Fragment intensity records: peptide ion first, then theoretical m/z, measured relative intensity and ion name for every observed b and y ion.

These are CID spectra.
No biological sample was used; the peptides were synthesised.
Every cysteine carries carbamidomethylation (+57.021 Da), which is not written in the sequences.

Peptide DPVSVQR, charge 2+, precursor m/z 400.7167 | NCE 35
[
peak_mz: 175.119, i: 0.084, ion: y1
peak_mz: 213.087, i: 0.135, ion: b2
peak_mz: 245.143, i: 0.001, ion: y4++
peak_mz: 294.677, i: 0.158, ion: y5++
peak_mz: 303.178, i: 0.134, ion: y2
peak_mz: 312.155, i: 0.431, ion: b3
peak_mz: 343.203, i: 0.161, ion: y6++
peak_mz: 399.187, i: 0.001, ion: b4
peak_mz: 402.246, i: 0.002, ion: y3
peak_mz: 489.278, i: 1.000, ion: y4
peak_mz: 498.256, i: 0.016, ion: b5
peak_mz: 588.346, i: 0.309, ion: y5
peak_mz: 626.314, i: 0.037, ion: b6
peak_mz: 685.399, i: 0.002, ion: y6
]

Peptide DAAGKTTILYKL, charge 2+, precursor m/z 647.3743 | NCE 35
[
peak_mz: 187.071, i: 0.024, ion: b2
peak_mz: 258.108, i: 0.040, ion: b3
peak_mz: 260.197, i: 0.337, ion: y2
peak_mz: 315.130, i: 0.071, ion: b4
peak_mz: 375.742, i: 0.001, ion: y6++
peak_mz: 379.706, i: 0.007, ion: b8++
peak_mz: 423.260, i: 0.277, ion: y3
peak_mz: 426.265, i: 0.010, ion: y7++
peak_mz: 436.248, i: 0.023, ion: b9++
peak_mz: 443.225, i: 0.084, ion: b5
peak_mz: 490.313, i: 0.034, ion: y8++
peak_mz: 517.779, i: 0.009, ion: b10++
peak_mz: 518.824, i: 0.204, ion: y9++
peak_mz: 536.344, i: 0.272, ion: y4
peak_mz: 544.273, i: 0.091, ion: b6
peak_mz: 554.342, i: 0.500, ion: y10++
peak_mz: 589.861, i: 0.630, ion: y11++
peak_mz: 649.428, i: 0.003, ion: y5
peak_mz: 750.476, i: 0.090, ion: y6
peak_mz: 758.404, i: 0.289, ion: b8
peak_mz: 851.524, i: 0.394, ion: y7
peak_mz: 871.488, i: 0.681, ion: b9
peak_mz: 979.619, i: 0.064, ion: y8
peak_mz: 1034.552, i: 1.000, ion: b10
peak_mz: 1036.640, i: 0.204, ion: y9
peak_mz: 1107.677, i: 0.037, ion: y10
peak_mz: 1162.647, i: 0.030, ion: b11
peak_mz: 1178.714, i: 0.001, ion: y11
]

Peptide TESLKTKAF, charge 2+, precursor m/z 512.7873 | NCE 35
[
peak_mz: 166.086, i: 0.159, ion: y1
peak_mz: 231.098, i: 0.457, ion: b2
peak_mz: 233.637, i: 0.001, ion: y4++
peak_mz: 237.123, i: 0.197, ion: y2
peak_mz: 280.158, i: 0.001, ion: b5++
peak_mz: 297.684, i: 0.026, ion: y5++
peak_mz: 318.130, i: 0.126, ion: b3
peak_mz: 354.226, i: 0.011, ion: y6++
peak_mz: 365.218, i: 0.064, ion: y3
peak_mz: 394.729, i: 0.072, ion: b7++
peak_mz: 397.742, i: 1.000, ion: y7++
peak_mz: 430.248, i: 0.455, ion: b8++
peak_mz: 431.214, i: 0.182, ion: b4
peak_mz: 462.263, i: 0.150, ion: y8++
peak_mz: 466.266, i: 0.236, ion: y4
peak_mz: 559.309, i: 0.083, ion: b5
peak_mz: 594.361, i: 0.368, ion: y5
peak_mz: 660.356, i: 0.107, ion: b6
peak_mz: 707.445, i: 0.171, ion: y6
peak_mz: 788.451, i: 0.280, ion: b7
peak_mz: 794.477, i: 0.942, ion: y7
peak_mz: 859.488, i: 0.124, ion: b8
peak_mz: 923.520, i: 0.014, ion: y8
]

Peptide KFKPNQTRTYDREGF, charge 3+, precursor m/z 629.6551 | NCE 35
[
peak_mz: 223.108, i: 0.003, ion: y2
peak_mz: 251.163, i: 0.001, ion: b4++
peak_mz: 276.171, i: 0.054, ion: b2
peak_mz: 308.184, i: 0.001, ion: b5++
peak_mz: 312.143, i: 0.001, ion: y5++
peak_mz: 352.150, i: 0.002, ion: y3
peak_mz: 372.214, i: 0.002, ion: b6++
peak_mz: 393.674, i: 0.001, ion: y6++
peak_mz: 404.266, i: 0.018, ion: b3
peak_mz: 422.737, i: 0.001, ion: b7++
peak_mz: 444.198, i: 0.001, ion: y7++
peak_mz: 500.788, i: 0.007, ion: b8++
peak_mz: 501.318, i: 0.010, ion: b4
peak_mz: 508.251, i: 0.086, ion: y4
peak_mz: 522.249, i: 0.003, ion: y8++
peak_mz: 551.312, i: 0.005, ion: b9++
peak_mz: 572.773, i: 0.009, ion: y9++
peak_mz: 615.361, i: 0.019, ion: b5
peak_mz: 623.278, i: 0.019, ion: y5
peak_mz: 632.844, i: 0.001, ion: b10++
peak_mz: 636.802, i: 0.005, ion: y10++
peak_mz: 690.357, i: 0.049, ion: b11++
peak_mz: 693.823, i: 0.019, ion: y11++
peak_mz: 742.350, i: 1.000, ion: y12++
peak_mz: 743.420, i: 0.147, ion: b6
peak_mz: 768.408, i: 0.005, ion: b12++
peak_mz: 786.342, i: 0.007, ion: y6
peak_mz: 806.397, i: 0.484, ion: y13++
peak_mz: 844.468, i: 0.010, ion: b7
peak_mz: 861.440, i: 0.012, ion: b14++
peak_mz: 879.932, i: 0.784, ion: y14++
peak_mz: 887.389, i: 0.013, ion: y7
peak_mz: 1000.569, i: 0.001, ion: b8
peak_mz: 1043.490, i: 0.001, ion: y8
peak_mz: 1144.538, i: 0.001, ion: y9
peak_mz: 1379.707, i: 0.001, ion: b11
]

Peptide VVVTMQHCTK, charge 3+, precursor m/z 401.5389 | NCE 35
[
peak_mz: 147.113, i: 0.003, ion: y1
peak_mz: 199.144, i: 0.147, ion: b2
peak_mz: 248.160, i: 0.001, ion: y2
peak_mz: 273.129, i: 0.002, ion: y4++
peak_mz: 298.213, i: 0.007, ion: b3
peak_mz: 337.158, i: 0.012, ion: y5++
peak_mz: 408.191, i: 0.002, ion: y3
peak_mz: 453.202, i: 0.070, ion: y7++
peak_mz: 502.736, i: 1.000, ion: y8++
peak_mz: 528.752, i: 0.005, ion: b9++
peak_mz: 530.301, i: 0.002, ion: b5
peak_mz: 545.250, i: 0.013, ion: y4
peak_mz: 552.270, i: 0.094, ion: y9++
peak_mz: 658.359, i: 0.001, ion: b6
peak_mz: 673.309, i: 0.002, ion: y5
peak_mz: 804.349, i: 0.003, ion: y6
peak_mz: 905.397, i: 0.001, ion: y7
]

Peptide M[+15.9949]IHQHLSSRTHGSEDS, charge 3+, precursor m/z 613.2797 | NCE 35
[
peak_mz: 221.077, i: 0.052, ion: y2
peak_mz: 261.127, i: 0.054, ion: b2
peak_mz: 263.626, i: 0.003, ion: b4++
peak_mz: 316.120, i: 0.033, ion: y6++
peak_mz: 332.155, i: 0.108, ion: b5++
peak_mz: 350.119, i: 0.018, ion: y3
peak_mz: 366.643, i: 0.004, ion: y7++
peak_mz: 388.697, i: 0.176, ion: b6++
peak_mz: 398.186, i: 0.067, ion: b3
peak_mz: 432.213, i: 0.072, ion: b7++
peak_mz: 437.151, i: 0.019, ion: y4
peak_mz: 475.729, i: 0.011, ion: b8++
peak_mz: 488.210, i: 0.022, ion: y9++
peak_mz: 494.173, i: 0.074, ion: y5
peak_mz: 531.726, i: 0.073, ion: y10++
peak_mz: 553.780, i: 0.076, ion: b9++
peak_mz: 588.268, i: 0.115, ion: y11++
peak_mz: 604.304, i: 0.143, ion: b10++
peak_mz: 631.232, i: 0.056, ion: y6
peak_mz: 656.797, i: 0.167, ion: y12++
peak_mz: 663.303, i: 0.209, ion: b5
peak_mz: 672.833, i: 0.479, ion: b11++
peak_mz: 701.344, i: 0.189, ion: b12++
peak_mz: 720.827, i: 0.205, ion: y13++
peak_mz: 732.279, i: 0.038, ion: y7
peak_mz: 744.860, i: 0.171, ion: b13++
peak_mz: 776.387, i: 0.031, ion: b6
peak_mz: 789.356, i: 1.000, ion: y14++
peak_mz: 809.381, i: 0.430, ion: b14++
peak_mz: 845.898, i: 0.101, ion: y15++
peak_mz: 863.419, i: 0.019, ion: b7
peak_mz: 866.895, i: 0.244, ion: b15++
peak_mz: 888.381, i: 0.013, ion: y8
peak_mz: 950.451, i: 0.003, ion: b8
peak_mz: 975.413, i: 0.047, ion: y9
peak_mz: 1062.445, i: 0.138, ion: y10
peak_mz: 1175.529, i: 0.022, ion: y11
peak_mz: 1207.600, i: 0.016, ion: b10
peak_mz: 1312.588, i: 0.019, ion: y12
]

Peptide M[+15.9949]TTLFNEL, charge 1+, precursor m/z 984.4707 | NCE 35
[
peak_mz: 350.138, i: 0.025, ion: b3
peak_mz: 375.187, i: 0.046, ion: y3
peak_mz: 463.222, i: 0.118, ion: b4
peak_mz: 522.256, i: 0.162, ion: y4
peak_mz: 610.291, i: 0.256, ion: b5
peak_mz: 635.340, i: 0.192, ion: y5
peak_mz: 724.333, i: 0.221, ion: b6
peak_mz: 736.388, i: 0.207, ion: y6
peak_mz: 837.435, i: 0.033, ion: y7
peak_mz: 853.376, i: 1.000, ion: b7
]